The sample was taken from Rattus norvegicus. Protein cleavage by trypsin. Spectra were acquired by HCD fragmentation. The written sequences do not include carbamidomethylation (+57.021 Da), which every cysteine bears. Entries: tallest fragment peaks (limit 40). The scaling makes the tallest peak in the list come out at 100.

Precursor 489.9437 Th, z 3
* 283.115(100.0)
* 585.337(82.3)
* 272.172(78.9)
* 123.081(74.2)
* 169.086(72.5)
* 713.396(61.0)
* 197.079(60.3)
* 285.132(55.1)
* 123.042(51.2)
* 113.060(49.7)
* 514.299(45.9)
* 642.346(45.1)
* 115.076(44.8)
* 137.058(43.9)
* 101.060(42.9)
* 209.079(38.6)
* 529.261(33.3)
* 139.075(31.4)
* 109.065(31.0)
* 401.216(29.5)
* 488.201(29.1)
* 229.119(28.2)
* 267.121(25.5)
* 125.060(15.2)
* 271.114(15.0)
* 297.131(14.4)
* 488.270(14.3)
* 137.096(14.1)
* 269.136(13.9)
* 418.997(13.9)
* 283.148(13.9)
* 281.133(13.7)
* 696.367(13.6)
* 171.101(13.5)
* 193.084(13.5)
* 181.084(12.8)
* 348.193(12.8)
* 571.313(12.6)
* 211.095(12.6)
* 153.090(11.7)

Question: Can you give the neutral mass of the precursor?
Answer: Subtract 1.00728 from the m/z and multiply the result by 3: 1466.809 Da.

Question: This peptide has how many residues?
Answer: It has 14 residues.

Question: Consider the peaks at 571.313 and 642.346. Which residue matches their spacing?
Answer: That is a gap of 71.033, so it matches alanine (A) (residue mass 71.037).

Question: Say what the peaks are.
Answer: {"272.172": "y2", "401.216": "y3", "514.299": "y4", "585.337": "y5", "713.396": "y6", "571.313": "b6", "642.346": "b7", "696.367": "y6-NH3", "348.193": "y6-H2O^2+"}

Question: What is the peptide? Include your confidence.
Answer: LSGLEAALQALEPR
P(correct): 99%

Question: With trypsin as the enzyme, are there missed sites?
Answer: Zero missed sites.